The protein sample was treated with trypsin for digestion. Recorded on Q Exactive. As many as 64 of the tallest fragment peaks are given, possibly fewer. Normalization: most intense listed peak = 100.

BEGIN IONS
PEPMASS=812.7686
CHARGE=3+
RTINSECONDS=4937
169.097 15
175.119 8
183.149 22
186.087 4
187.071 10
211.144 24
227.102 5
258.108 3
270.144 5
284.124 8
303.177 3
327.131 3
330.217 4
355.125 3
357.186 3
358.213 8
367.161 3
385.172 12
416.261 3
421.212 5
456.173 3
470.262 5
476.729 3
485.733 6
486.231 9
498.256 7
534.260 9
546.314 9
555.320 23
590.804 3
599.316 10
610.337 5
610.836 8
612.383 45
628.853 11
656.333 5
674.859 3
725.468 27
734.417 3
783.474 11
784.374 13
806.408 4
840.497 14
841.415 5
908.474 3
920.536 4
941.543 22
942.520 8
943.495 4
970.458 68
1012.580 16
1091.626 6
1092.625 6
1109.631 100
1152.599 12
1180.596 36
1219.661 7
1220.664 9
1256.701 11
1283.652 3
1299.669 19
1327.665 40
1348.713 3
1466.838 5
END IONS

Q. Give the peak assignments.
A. y(1) at 175.119 | y(2) at 303.177 | y(3) at 416.261 | y(5) at 612.383 | y(6) at 725.468 | y(7) at 840.497 | y(8) at 941.543 | y(9) at 1012.580 | y(10) at 1109.631 | y(10)^2 at 555.320 | y(11) at 1256.701 | y(11)^2 at 628.853 | y(13) at 1466.838 | b(3) at 357.186 | b(4) at 486.231 | b(5) at 599.316 | b(6) at 656.333 | b(8) at 841.415 | b(8)^2 at 421.212 | b(9) at 970.458 | b(9)^2 at 485.733 | b(10)^2 at 534.260 | b(11) at 1180.596 | b(11)^2 at 590.804 | b(12) at 1327.665 | y(10)-18 at 1091.626 | y(10)-18^2 at 546.314 | b(9)-18^2 at 476.729 | a(11) at 1152.599 | a(12) at 1299.669 | int(PA) at 169.097 | int(PL-28) at 183.149 | int(GQ) at 186.087 | int(GE) at 187.071 | int(PL) at 211.144 | int(EP) at 227.102 | int(PAT) at 270.144 | int(GEP) at 284.124 | int(PLF) at 358.213 | int(PATD) at 385.172 | int(PATDL) at 498.256 | y(10)-18 13C at 1092.625

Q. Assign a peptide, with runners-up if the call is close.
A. RAEELGQGEPLFPATDLPVIQR
Assignment confidence: 99%

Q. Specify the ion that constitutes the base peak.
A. m/z 1109.631 corresponds to y(10), i.e. the last 10 residues (PATDLPVIQR), charge 1+.

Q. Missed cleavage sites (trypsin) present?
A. 1 (after R1).

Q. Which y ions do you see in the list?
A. y1, y2, y3, y5, y6, y7, y8, y9, y10, y11 and y13.

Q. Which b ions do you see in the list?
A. b3, b4, b5, b6, b8, b9, b10, b11 and b12.